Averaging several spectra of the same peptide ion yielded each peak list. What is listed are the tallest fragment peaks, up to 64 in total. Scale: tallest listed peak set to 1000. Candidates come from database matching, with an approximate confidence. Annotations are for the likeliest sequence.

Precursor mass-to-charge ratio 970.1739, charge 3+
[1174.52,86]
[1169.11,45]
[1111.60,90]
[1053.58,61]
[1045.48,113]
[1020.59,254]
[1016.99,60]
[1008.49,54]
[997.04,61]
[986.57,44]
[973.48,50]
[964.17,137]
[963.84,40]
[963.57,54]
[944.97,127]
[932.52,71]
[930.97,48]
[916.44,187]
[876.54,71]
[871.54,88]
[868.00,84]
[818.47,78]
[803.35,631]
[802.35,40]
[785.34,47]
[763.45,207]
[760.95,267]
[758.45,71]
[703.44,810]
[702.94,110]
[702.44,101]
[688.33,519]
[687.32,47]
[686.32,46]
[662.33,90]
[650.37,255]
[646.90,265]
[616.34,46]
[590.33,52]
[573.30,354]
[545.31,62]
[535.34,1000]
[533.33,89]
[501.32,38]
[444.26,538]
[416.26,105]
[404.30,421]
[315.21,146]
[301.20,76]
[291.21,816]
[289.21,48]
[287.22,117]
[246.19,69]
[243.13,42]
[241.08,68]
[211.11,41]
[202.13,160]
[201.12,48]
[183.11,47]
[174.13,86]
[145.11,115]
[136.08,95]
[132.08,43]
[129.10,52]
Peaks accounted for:
- 291.21: y(1) +K(+144.10)
- 404.30: y(2) +L
- 535.34: y(3) +M
- 650.37: y(4) +D
- 763.45: y(5) +L
- 876.54: y(6) +I
- 963.57: y(7) +S
- 1020.59: y(8) +G
- 646.90: y(9)^2+ +K(+144.10)
- 703.44: y(10)^2+ +L
- 760.95: y(11)^2+ +D
- 818.47: y(12)^2+ +D
- 868.00: y(13)^2+ +V
- 932.52: y(14)^2+ +E
- 997.04: y(15)^2+ +E
- 1053.58: y(16)^2+ +L
- 202.13: b(1) +(+144.10)-G
- 315.21: b(2) +L
- 444.26: b(3) +E
- 573.30: b(4) +E
- 688.33: b(5) +D
- 803.35: b(6) +D
- 916.44: b(7) +L
- 1045.48: b(8) +E
- 1174.52: b(9) +E
- 944.97: b(14)^2+
- 973.48: b(15)^2+ +G
- 1016.99: b(16)^2+ +S
- 785.34: b(6)-H2O
- 1008.49: b(16)-NH3^2+
- 174.13: a(1)
- 287.22: a(2)
- 416.26: a(3)
- 545.31: a(4)
- 964.17: precursor-H2O^3+
- 183.11: int. SI-H2O
- 201.12: int. SI
- 243.13: int. LE
- 501.32: int. DLK(+144.10)
- 616.34: int. DDLK(+144.10)
- 145.11: tag ion
Suggested sequence: (+144.10)-GLEEDDLEEVDDLK(+144.10)GSILDMLK(+144.10)
Estimated confidence: near certain
Monoisotopic mass: 2907.5000 Da
Share of listed intensity explained: 85%
Order not fixed by the main ion series: none

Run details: Sampled organism(s): Plasmodium falciparum. For these spectra the fragmentation method was HCD.